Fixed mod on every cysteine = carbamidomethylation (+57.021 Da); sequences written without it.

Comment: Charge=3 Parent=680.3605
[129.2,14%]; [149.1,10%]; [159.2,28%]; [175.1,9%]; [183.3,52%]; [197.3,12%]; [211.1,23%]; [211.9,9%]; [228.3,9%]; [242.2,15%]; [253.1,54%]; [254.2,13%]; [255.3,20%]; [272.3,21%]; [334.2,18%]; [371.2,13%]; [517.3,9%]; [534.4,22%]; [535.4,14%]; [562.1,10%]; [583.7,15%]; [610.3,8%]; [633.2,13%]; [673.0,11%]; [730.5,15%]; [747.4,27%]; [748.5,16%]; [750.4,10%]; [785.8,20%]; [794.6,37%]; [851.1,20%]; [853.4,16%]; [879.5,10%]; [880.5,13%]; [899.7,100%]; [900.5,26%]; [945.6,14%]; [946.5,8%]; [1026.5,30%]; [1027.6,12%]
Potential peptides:
1. AGIPIQDRENPTNVYVPR	99%
Modifications: none | Formula: C89H143N27O28 | Theoretical neutral mass: 2038.0596 Da | Matched intensity: 44% | Precursor neutral mass: 2038.060 Da | Order not fixed by the main ion series: A1-G2, Q6-D7, R8-N10, P11-T12, N13-V14
Fragment ions:
[129.2,14%] "b2"; [149.1,10%] "?"; [159.2,28%] "?"; [175.1,9%] "y1"; [183.3,52%] "?"; [197.3,12%] "?"; [211.1,23%] "?"; [211.9,9%] "?"; [228.3,9%] "?"; [242.2,15%] "b3"; [253.1,54%] "?"; [254.2,13%] "?"; [255.3,20%] "?"; [272.3,21%] "y2"; [334.2,18%] "?"; [371.2,13%] "y3"; [517.3,9%] "y4-NH3"; [534.4,22%] "y4"; [535.4,14%] "?"; [562.1,10%] "?"; [583.7,15%] "?"; [610.3,8%] "?"; [633.2,13%] "?"; [673.0,11%] "y11 2+"; [730.5,15%] "y12 2+ or y6-NH3"; [747.4,27%] "y6"; [748.5,16%] "y6 iso1"; [750.4,10%] "?"; [785.8,20%] "?"; [794.6,37%] "y13 2+"; [851.1,20%] "y14 2+"; [853.4,16%] "?"; [879.5,10%] "?"; [880.5,13%] "?"; [899.7,100%] "y15 2+"; [900.5,26%] "?"; [945.6,14%] "y8"; [946.5,8%] "y8 iso1"; [1026.5,30%] "?"; [1027.6,12%] "?"

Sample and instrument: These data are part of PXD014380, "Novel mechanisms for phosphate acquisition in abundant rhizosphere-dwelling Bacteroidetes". The biological material was derived from Flavobacterium sp. 316. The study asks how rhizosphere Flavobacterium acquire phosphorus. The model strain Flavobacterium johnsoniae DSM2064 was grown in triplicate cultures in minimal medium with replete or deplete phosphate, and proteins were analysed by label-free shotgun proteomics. Sample details: strain: DSM2064 (UW101); treatment: phosphate deplete; dose: 50 µM KH2PO4; medium: Minimal A medium with glucose. Peptides were produced with trypsin as the protease. Spectra from Orbitrap Fusion ETD. Fragments were measured at unit resolution, so match them within 0.5 m/z.